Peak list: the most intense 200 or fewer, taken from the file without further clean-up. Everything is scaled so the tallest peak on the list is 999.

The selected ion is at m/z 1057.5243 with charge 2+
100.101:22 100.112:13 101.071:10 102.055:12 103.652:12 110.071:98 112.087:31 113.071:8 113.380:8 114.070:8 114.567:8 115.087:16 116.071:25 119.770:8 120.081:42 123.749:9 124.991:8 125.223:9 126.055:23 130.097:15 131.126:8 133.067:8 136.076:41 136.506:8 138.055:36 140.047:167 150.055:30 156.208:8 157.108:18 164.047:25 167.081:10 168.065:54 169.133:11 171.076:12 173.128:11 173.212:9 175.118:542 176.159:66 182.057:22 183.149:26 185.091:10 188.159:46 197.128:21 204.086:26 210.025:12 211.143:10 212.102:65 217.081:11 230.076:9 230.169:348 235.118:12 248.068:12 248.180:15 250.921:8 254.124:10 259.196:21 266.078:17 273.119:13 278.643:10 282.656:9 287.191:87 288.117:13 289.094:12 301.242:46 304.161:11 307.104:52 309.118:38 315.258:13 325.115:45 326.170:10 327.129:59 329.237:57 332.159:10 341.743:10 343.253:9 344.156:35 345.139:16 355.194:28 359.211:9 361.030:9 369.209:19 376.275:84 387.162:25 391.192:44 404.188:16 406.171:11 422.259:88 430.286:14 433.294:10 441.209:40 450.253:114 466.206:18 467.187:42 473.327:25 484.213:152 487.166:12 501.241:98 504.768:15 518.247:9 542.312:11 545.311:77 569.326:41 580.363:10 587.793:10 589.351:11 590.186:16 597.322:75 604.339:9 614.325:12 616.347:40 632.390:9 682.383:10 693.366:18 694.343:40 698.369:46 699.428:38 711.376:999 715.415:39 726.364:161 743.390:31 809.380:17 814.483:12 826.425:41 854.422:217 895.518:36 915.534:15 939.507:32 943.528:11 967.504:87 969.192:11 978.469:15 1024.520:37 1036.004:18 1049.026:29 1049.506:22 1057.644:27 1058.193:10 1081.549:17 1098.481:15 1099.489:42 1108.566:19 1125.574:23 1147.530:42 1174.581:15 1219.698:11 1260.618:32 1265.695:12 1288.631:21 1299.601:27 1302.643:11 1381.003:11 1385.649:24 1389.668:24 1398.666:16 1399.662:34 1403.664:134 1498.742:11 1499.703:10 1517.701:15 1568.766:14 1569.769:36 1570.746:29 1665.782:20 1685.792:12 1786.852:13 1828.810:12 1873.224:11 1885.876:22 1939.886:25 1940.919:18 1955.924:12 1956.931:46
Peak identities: 175.118: y1, 404.188: y3, 501.241: y4, 614.325: y5, 711.376: y6, 1147.530: y10, 1260.618: y11, 287.191: b1, 450.253: b2, 597.322: b3, 726.364: b4, 854.422: b5, 967.504: b6, 1024.520: b7, 1125.574: b8, 1288.631: b9, 1403.664: b10, 157.108: y1-H2O, 273.119: y2-NH3, 387.162: y3-NH3, 484.213: y4-NH3, 693.366: y6-H2O, 694.343: y6-NH3, 809.380: y7-NH3, 1499.703: y13-H2O, 1385.649: b10-H2O, 259.196: a1, 422.259: a2, 569.326: a3, 698.369: a4, 826.425: a5, 939.507: a6, 183.149: int PL-CO, 211.143: int PL, 212.102: int PN, 230.076: int ND, 326.170: int DPL, 327.129: int PND, 101.071: imm(Q), 102.055: imm(E), 112.087: imm(R-NH3), 120.081: imm(F), 136.076: imm(Y), 230.169: intact tag
Plausible peptides:
1) [TMT6plex]-GYFEQIGTYDPLPNDR 99%
Formula: C93[13C]4H141N22[15N]O30 | Bond coverage: 14 of 15 | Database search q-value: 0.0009 | Precursor neutral mass: 2113.034 Da

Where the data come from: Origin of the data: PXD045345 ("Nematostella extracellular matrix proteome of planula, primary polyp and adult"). The origin of the sample is Nematostella vectensis. Sample conditions: material: decellularized mesoglea (extracellular matrix). Enzyme: trypsin. These spectra were measured on Q Exactive.